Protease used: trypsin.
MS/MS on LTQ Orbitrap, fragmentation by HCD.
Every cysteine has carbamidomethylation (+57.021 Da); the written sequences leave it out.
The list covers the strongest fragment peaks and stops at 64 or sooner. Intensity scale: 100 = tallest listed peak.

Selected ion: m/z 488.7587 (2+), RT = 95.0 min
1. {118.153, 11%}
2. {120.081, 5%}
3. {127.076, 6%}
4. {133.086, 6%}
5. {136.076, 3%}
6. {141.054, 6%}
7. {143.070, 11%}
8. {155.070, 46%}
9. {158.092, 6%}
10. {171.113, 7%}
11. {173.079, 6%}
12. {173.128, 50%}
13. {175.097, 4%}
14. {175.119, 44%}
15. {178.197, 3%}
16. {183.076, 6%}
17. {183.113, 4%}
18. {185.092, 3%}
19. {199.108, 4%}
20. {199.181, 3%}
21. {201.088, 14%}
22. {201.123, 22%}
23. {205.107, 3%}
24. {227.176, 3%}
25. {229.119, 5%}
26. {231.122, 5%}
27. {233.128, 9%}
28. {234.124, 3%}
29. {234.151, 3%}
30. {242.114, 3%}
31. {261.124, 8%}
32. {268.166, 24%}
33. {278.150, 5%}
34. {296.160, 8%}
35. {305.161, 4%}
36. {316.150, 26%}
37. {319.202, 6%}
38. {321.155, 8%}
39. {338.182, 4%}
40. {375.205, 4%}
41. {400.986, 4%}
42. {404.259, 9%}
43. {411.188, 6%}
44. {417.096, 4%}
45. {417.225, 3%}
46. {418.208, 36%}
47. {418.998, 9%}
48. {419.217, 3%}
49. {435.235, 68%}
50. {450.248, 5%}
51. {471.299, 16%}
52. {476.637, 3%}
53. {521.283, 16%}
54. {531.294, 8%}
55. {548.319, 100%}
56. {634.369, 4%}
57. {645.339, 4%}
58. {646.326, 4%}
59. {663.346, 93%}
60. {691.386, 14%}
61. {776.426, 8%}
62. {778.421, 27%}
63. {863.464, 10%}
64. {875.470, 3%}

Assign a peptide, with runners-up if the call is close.
* [Acetyl]-ASLDLPYR (confidence 99%)

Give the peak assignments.
m/z 175.119: y1
m/z 338.182: y2
m/z 435.235: y3
m/z 548.319: y4
m/z 663.346: y5
m/z 776.426: y6
m/z 863.464: y7
m/z 201.088: b2
m/z 158.092: y1-NH3
m/z 321.155: y2-NH3
m/z 417.225: y3-H2O
m/z 418.208: y3-NH3
m/z 531.294: y4-NH3
m/z 645.339: y5-H2O
m/z 646.326: y5-NH3
m/z 183.076: b2-H2O
m/z 296.160: b3-H2O
m/z 411.188: b4-H2O
m/z 173.128: int(SL-CO)
m/z 183.113: int(SL-H2O)
m/z 201.123: int(SL)
m/z 229.119: int(LD)
m/z 233.128: int(PY-CO)
m/z 261.124: int(PY)
m/z 316.150: int(SLD)
m/z 136.076: immonium Y

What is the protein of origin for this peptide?
F-box only protein 41 (Fbxo41, Q6NS60), residues 2 to 9.

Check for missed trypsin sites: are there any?
The peptide contains none.

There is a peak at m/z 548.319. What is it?
The peak at m/z 548.319 comes from y4, that is, the last 4 residues (LPYR), charge 1+.